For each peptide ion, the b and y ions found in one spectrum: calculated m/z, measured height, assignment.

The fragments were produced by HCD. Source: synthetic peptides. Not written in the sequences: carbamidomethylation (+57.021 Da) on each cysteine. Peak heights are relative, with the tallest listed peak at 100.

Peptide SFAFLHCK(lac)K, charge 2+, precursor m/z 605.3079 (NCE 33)
147.113	18	y1
235.108	100	b2
306.145	65	b3
347.229	20	y2
453.213	7	b4
703.356	6	b6

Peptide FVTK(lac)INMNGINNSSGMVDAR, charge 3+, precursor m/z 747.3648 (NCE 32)
175.119	16	y1
246.156	100	y2
247.144	50	b2
296.150	1	y5++
348.192	11	b3
361.183	25	y3
368.176	1	y7++
388.221	3	b6++
453.741	1	b7++
460.251	16	y4
468.714	1	y9++
510.763	1	b8++
525.735	1	y10++
539.273	10	b9++
548.308	15	b4
582.277	2	y11++
591.292	16	y5
648.313	44	y6
661.392	22	b5
733.330	1	y14++
735.345	77	y7
753.375	1	b13++
775.435	14	b6
822.377	40	y8
906.475	7	b7
936.420	29	y9
1020.518	1	b8
1050.463	61	y10
1077.540	15	b9
1163.547	2	y11
1190.624	1	b10
1220.569	2	y12
1334.612	1	y13
1465.652	1	y14

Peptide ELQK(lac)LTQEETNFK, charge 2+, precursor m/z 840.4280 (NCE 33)
147.113	11	y1
243.134	8	b2
294.181	16	y2
371.193	15	b3
408.224	17	y3
509.272	26	y4
571.309	17	b4
638.314	24	y5
655.335	3	y10++
684.393	3	b5
719.365	2	y11++
767.357	27	y6
895.416	20	y7
996.463	100	y8
1109.547	69	y9
1309.663	36	y10
1437.722	5	y11

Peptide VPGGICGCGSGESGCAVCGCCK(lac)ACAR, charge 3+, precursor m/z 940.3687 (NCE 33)
175.119	64	y1
197.128	67	b2
254.150	25	b3
424.255	100	b5

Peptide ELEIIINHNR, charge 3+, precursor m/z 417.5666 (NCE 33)
175.119	90	y1
213.614	6	y3++
243.134	40	b2
270.635	24	y4++
289.162	20	y2
327.178	27	y5++
383.720	19	y6++
426.221	24	y3
540.264	100	y4
653.348	86	y5
766.432	37	y6

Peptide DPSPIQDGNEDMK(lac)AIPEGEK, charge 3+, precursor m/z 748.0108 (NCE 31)
147.113	14	y1
213.087	9	b2
276.155	4	y2
280.140	4	y5++
300.119	9	b3
333.177	17	y3
397.172	13	b4
462.219	3	y4
472.258	2	y8++
510.256	5	b5
537.779	3	y9++
559.272	100	y5
595.292	2	y10++
672.356	25	y6
743.393	34	y7
753.341	6	b7
810.363	2	b8
842.380	1	b15++
924.406	3	b9
943.509	21	y8
955.428	1	b17++
1053.448	4	b10
1168.475	13	b11
1189.577	5	y10
1299.516	14	b12
1570.669	1	b14

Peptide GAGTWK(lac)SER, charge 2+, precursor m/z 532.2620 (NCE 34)
129.066	18	b2
175.119	40	y1
186.087	100	b3
287.135	9	b4
304.162	11	y2
380.685	4	b7++
389.198	7	y5++
391.194	25	y3
445.206	3	b8++
468.233	2	y7++
591.310	48	y4
760.362	3	b7
777.389	44	y5
878.437	5	y6
935.458	27	y7

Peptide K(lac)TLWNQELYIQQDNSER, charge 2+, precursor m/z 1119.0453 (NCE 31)
175.119	77	y1
302.171	45	b2
304.162	7	y2
391.194	8	y3
415.255	94	b3
495.236	14	y8++
505.237	14	y4
601.334	17	b4
620.263	7	y5
633.310	8	y10++
748.322	37	y6
843.436	29	b6
876.381	100	y7
967.468	3	b15++
972.479	9	b7
989.465	62	y8
1085.563	4	b8
1152.528	52	y9
1265.612	56	y10
1361.710	3	b10
1394.655	41	y11
1522.713	10	y12
1636.756	6	y13
1822.835	6	y14

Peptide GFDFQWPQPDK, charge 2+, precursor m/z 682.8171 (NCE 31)
147.113	34	y1
205.097	47	b2
262.140	19	y2
292.656	1	y5++
320.124	51	b3
359.193	100	y3
385.695	2	y6++
449.725	3	y7++
487.251	19	y4
584.304	69	y5
654.306	26	y10++
770.383	43	y6
781.330	2	b6
898.442	5	y7
1045.510	9	y8
1160.537	11	y9